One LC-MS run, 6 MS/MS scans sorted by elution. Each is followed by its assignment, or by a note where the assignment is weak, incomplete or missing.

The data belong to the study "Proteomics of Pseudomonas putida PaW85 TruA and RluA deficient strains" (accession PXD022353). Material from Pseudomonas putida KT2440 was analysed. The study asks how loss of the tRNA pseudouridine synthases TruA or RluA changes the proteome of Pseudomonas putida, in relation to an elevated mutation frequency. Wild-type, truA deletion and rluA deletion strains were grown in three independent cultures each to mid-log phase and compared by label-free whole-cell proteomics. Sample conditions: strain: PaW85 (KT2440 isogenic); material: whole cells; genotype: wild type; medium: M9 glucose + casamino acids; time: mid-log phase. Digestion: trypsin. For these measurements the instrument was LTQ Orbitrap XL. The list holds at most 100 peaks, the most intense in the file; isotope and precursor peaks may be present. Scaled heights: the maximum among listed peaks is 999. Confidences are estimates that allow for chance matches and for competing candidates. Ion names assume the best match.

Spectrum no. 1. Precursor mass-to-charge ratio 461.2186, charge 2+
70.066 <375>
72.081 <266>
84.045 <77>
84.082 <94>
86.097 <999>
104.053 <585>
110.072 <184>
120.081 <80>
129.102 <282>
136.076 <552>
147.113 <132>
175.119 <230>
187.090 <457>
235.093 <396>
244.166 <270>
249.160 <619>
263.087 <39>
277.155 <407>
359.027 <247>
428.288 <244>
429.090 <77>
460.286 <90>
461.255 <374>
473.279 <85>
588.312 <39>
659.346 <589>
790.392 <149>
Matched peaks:
86.097: immonium L/I
104.053: immonium M
175.119: y1
235.093: a2
263.087: b2
473.279: y4
588.312: y5
659.346: y6
790.392: y7
Best match: MMADNALR
Chance of being right: 0.99
Elemental formula: C36H64N12O12S2
Share of listed intensity explained: 39%
Backbone bonds with an ion: 5 of 7
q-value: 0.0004
Precursor neutral mass: 920.423 Da

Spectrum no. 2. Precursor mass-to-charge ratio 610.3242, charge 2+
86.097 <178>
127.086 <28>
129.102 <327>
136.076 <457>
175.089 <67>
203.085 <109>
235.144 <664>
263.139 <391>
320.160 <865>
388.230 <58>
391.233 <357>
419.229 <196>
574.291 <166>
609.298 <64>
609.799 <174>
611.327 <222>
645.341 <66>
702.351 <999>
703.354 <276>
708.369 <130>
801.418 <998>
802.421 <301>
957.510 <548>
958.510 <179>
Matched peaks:
136.076: immonium Y
235.144: a2
263.139: b2
320.160: b3
388.230: y4
391.233: a4
419.229: b4
574.291: y6
702.351: y8
703.354: y8 isotope
801.418: y9
802.421: y9 isotope
957.510: y11
958.510: y11 isotope
Best match: VYGVVGAGEVGGR
Chance of being right: 0.99
Elemental formula: C53H86N16O17
Share of listed intensity explained: 83%
Backbone bonds with an ion: 6 of 12
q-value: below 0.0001
Precursor neutral mass: 1218.634 Da

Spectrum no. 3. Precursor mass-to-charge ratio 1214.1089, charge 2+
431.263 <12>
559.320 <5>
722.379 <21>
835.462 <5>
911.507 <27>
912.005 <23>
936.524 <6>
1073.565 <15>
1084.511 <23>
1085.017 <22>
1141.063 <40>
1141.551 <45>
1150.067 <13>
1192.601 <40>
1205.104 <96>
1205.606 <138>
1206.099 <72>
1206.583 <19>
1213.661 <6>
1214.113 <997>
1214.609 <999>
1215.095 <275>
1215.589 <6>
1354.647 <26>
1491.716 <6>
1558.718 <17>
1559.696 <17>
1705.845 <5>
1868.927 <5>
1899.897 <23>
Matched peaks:
431.263: y4
559.320: y5
722.379: y6
835.462: y7
911.507: y16++
912.005: y16++ isotope
936.524: y8
1073.565: y9
1084.511: b20++
1085.017: b20++ isotope
1141.063: b21++
1205.104: precursor-H2O++
1205.606: precursor-H2O++ isotope
1206.099: precursor-H2O++ 2nd isotope
1214.113: precursor++
1214.609: precursor++ isotope
1354.647: b13
1491.716: b14
1705.845: b16
1868.927: b17
Best match: TC[+57.0215]AASDRTGHALLHTLYQGNLK
Chance of being right: 0.90
Elemental formula: C103H167N33O33S
Share of listed intensity explained: 85%
Backbone bonds with an ion: 9 of 21
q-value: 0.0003
Precursor neutral mass: 2426.203 Da

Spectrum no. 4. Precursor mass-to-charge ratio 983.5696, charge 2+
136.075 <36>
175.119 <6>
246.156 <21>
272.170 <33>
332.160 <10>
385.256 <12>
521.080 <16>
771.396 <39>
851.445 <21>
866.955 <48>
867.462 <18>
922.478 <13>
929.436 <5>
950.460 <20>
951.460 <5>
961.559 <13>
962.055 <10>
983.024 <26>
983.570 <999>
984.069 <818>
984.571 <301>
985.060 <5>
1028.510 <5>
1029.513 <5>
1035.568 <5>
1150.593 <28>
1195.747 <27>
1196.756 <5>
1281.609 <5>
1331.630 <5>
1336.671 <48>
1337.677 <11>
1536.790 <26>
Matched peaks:
175.119: y1
272.170: y2
385.256: y3
771.396: b7
983.570: precursor++
984.069: precursor++ isotope
984.571: precursor++ 2nd isotope
1195.747: y11
1196.756: y11 isotope
Best match: ALRSEVDILTLTATPIPR
Chance of being right: 0.60
Precursor neutral mass: 1965.125 Da

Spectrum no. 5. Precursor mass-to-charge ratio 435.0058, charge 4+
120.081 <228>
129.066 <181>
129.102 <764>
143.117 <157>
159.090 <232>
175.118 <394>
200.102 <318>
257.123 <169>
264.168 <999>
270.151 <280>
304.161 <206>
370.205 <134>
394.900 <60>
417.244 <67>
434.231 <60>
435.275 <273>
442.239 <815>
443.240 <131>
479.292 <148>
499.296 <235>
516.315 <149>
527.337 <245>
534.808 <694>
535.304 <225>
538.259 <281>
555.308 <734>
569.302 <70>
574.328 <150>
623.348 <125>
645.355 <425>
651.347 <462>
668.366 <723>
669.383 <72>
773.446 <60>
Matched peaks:
143.117: a2
175.118: y1
304.161: y2
394.900: y10+++
417.244: y3
442.239: b4
443.240: b4 isotope
479.292: y8++
516.315: y4
534.808: y9-NH3++
645.355: y5
773.446: y6
Best match: GLRDLPQALKEVLER
Chance of being right: 0.99
Elemental formula: C76H133N23O23
Share of listed intensity explained: 32%
Backbone bonds with an ion: 9 of 14
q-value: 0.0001
Precursor neutral mass: 1735.994 Da

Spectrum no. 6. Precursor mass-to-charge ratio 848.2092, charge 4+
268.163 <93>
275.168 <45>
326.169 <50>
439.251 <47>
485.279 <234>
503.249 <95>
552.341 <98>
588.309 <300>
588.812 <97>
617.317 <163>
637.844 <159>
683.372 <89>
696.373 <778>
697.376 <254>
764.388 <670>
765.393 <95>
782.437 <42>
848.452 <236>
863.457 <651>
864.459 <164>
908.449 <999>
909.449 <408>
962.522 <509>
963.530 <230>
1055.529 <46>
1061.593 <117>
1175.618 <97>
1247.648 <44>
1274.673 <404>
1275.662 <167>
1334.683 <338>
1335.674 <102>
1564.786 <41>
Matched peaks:
268.163: internal PLG
275.168: y3
326.169: internal DPL
439.251: internal PDIL
485.279: b5
503.249: b10++
588.309: b12++
588.812: b12++ isotope
617.317: y6
637.844: b13++
683.372: internal PDILLM
696.373: b7
697.376: b7 isotope
764.388: y7
765.393: y7 isotope
863.457: y8
864.459: y8 isotope
908.449: b9
909.449: b9 isotope
962.522: y9
963.530: y9 isotope
1061.593: y10
1175.618: b12
1247.648: y12
1274.673: b13
1334.683: y13
1564.786: y15
Best match: RLGASPNPDPLGVPDILLMVSDAVVVFDNLAGK
Chance of being right: 0.90
Elemental formula: C152H249N39O46S
Share of listed intensity explained: 91%
Backbone bonds with an ion: 15 of 32
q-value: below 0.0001
Precursor neutral mass: 3388.808 Da